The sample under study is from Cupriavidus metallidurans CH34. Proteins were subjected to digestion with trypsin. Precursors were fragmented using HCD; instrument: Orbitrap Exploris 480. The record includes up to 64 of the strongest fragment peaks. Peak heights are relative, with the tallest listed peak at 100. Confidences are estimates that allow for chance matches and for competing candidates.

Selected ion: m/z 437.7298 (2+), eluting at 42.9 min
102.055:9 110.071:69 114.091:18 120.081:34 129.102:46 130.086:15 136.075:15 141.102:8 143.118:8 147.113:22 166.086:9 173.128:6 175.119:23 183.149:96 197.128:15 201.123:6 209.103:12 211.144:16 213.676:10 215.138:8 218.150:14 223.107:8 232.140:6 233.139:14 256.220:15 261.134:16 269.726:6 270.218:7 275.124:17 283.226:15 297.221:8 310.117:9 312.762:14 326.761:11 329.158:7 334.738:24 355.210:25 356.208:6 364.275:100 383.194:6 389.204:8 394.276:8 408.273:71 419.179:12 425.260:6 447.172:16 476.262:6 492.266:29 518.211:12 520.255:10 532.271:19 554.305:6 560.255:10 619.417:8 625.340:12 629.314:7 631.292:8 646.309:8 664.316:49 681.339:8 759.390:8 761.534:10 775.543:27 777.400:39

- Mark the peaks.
  - 183.15: a2
- 110.07: imm H
- 664.32: y6
- 129.10: y1-18
- 777.40: y7
- 492.27: y4
- 355.21: y3
- 147.11: y1
- 211.14: b2
- 447.17: GDHH internal
- 130.09: y1-17
- 218.15: y2
- 520.26: b5
- 310.12: GDH internal
- 646.31: y6-18
- 759.39: y7-18
- 389.20: y7(2+)
- 329.16: b6(2+)
- 201.12: y2-17
- 383.19: b4

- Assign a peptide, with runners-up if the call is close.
  PLGDHHAK
Confidence: 99%

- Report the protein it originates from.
  DNA-directed RNA polymerase subunit alpha (rpoA, Q1LI63), residues 15 to 22.

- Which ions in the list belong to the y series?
  y1, y2, y3, y4, y6 and y7.

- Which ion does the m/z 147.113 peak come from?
  The peak at m/z 147.113 is y1: the last residue (K), charge 1+.